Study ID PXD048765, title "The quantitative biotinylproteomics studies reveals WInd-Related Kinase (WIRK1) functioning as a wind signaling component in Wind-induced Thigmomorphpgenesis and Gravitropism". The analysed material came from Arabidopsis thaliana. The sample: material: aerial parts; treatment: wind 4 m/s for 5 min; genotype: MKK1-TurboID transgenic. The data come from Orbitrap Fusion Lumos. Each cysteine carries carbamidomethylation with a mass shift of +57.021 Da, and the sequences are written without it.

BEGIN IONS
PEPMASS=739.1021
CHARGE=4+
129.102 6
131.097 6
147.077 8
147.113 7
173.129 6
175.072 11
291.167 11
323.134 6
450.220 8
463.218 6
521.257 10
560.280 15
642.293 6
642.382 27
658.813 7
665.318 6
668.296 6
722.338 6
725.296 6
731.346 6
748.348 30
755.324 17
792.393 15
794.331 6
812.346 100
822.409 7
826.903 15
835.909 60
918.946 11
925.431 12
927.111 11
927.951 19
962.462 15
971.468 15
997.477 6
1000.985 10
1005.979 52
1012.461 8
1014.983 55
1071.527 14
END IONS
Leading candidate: none found
Observed mass: 2952.379 Da